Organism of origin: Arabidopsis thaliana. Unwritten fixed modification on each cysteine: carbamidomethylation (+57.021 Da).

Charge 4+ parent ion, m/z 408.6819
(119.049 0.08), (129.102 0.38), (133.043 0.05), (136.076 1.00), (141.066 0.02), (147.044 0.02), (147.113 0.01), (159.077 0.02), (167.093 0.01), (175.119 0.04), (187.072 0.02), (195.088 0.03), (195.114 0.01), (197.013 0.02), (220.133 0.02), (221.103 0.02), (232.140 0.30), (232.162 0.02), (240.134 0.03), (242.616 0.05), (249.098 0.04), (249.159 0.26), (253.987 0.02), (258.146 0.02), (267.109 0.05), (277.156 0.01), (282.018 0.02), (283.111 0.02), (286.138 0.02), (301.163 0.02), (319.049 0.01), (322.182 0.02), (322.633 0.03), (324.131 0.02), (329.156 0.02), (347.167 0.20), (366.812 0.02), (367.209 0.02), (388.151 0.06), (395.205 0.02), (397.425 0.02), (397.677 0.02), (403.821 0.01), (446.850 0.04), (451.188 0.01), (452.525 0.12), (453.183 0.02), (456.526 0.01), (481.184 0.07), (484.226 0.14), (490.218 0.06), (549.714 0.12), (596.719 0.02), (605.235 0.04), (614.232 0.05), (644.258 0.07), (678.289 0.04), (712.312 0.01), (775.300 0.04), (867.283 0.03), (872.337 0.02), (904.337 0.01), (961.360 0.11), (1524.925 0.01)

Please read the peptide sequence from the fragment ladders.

Precursor (4+) at m/z 408.6819: neutral mass 1630.698 Da.

Beginning at water plus a proton (19.018), read the y ions from the C-terminus:
y1 175.119: +156.101 = R
y2 232.140: +57.021 = G
y3 347.167: +115.027 = D
y4 484.226: +137.059 = H
y5 644.258: +160.032 = C(+57.02)
y6 775.300: +131.042 = M
y7 904.337: +129.037 = E
y8 961.360: +57.023 = G
From the final y ion to the full peptide (MH+): 670.35 = residues not identified by this step

Result: [gap 670.35]GEMCHDGR, incomplete where a mass is shown.

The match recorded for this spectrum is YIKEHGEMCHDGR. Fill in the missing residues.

670.35 = YIKEH (calculated 670.344)
Total: 1630.698 Da calculated, 1630.698 Da from the precursor.

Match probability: 0.99
What each peak is: 133.043 = immonium C(cam), 136.076 = immonium Y, 159.077 = int(GE-CO), 167.093 = int(HG-CO), 175.119 = y1, 187.072 = int(GE), 195.088 = int(HG), 232.140 = y2, 240.134 = int(KE-H2O), 242.616 = y4^2, 249.098 = int(EH-H2O), 249.159 = a2, 258.146 = int(KE), 267.109 = int(EH), 277.156 = b2, 322.633 = y5^2, 324.131 = int(EHG), 329.156 = y3-H2O, 347.167 = y3, 366.812 = y9^3, 388.151 = y6^2, 395.205 = int(KEH), 452.525 = y11^3, 481.184 = y8^2, 484.226 = y4, 490.218 = y12^3, 549.714 = y9^2, 605.235 = y10-H2O^2, 614.232 = y10^2, 644.258 = y5, 678.289 = y11^2, 775.300 = y6, 904.337 = y7, 961.360 = y8